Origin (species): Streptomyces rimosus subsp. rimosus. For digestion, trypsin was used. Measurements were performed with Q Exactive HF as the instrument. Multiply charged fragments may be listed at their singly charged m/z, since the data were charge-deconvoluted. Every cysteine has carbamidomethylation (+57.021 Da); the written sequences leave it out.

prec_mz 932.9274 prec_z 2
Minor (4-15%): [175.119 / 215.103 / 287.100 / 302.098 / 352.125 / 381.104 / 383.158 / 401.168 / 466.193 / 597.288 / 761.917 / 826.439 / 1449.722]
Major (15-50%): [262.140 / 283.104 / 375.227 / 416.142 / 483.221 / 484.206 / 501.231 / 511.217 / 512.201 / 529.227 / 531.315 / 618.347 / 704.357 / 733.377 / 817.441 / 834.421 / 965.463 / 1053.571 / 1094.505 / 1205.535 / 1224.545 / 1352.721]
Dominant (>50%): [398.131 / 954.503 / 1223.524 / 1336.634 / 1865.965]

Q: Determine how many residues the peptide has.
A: 17 residues.

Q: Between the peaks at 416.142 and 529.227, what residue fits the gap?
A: The distance between the peaks is 113.085, which fits the residue mass of leucine or isoleucine (L/I), 113.084.

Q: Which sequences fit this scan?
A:
  EGNDLIEEMTDSGVIDK	0.99

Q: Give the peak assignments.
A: 262.140 y2; 375.227 y3; 531.315 y5; 618.347 y6; 733.377 y7; 834.421 y8; 965.463 y9; 1094.505 y10; 1336.634 y12; 1449.722 y13; 416.142 b4; 529.227 b5; 1205.535 y11-H2O; 283.104 b3-H2O; 398.131 b4-H2O; 511.217 b5-H2O; 512.201 b5-NH3; 501.231 a5; 287.100 int(GND)

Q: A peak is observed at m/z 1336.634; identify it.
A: The ion at m/z 1336.634 is y12, corresponding to the last 12 residues (IEEMTDSGVIDK), charge 1+.

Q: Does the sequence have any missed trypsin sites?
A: Zero missed sites.

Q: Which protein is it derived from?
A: ATP synthase subunit beta (atpD, A0ABY3YZ45), residues 202 to 218.

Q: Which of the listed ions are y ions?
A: y2, y3, y5, y6, y7, y8, y9, y10, y12 and y13.